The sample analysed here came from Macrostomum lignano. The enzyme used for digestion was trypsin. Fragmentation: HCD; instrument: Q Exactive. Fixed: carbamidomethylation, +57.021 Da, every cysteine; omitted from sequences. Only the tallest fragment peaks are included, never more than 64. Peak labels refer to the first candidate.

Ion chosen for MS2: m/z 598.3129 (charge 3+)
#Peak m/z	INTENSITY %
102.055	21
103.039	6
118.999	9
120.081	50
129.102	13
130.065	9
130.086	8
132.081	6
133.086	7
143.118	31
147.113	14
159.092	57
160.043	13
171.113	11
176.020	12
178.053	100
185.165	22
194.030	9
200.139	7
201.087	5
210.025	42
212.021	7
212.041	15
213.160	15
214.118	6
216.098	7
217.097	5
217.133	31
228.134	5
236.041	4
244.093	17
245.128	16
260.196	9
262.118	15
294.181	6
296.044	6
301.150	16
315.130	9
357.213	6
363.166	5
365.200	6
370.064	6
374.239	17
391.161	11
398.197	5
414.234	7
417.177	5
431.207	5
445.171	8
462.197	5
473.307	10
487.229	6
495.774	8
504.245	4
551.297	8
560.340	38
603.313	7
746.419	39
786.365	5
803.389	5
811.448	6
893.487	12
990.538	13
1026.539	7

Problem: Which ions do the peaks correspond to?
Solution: imm(E) 102.055, imm(F) 120.081, y1-H2O 129.102, y1-NH3 130.086, y1 147.113, imm(W) 159.092, a2 185.165, b2 213.160, y2 260.196, internal-SVN 301.150, internal-NEA 315.130, y3-NH3 357.213, y6-NH3²⁺ 365.200, y3 374.239, internal-FNE 391.161, internal-SVNI 414.234, internal-PFW 431.207, internal-FNEA 462.197, y4 473.307, internal-WSVN 487.229, y8²⁺ 495.774, internal-LFNE 504.245, y5 560.340, b5 603.313, y6 746.419, b7-NH3 786.365, b7 803.389, y7 893.487, y8 990.538

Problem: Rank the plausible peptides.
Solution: VLFNEAEPFWSVNIK (0.99)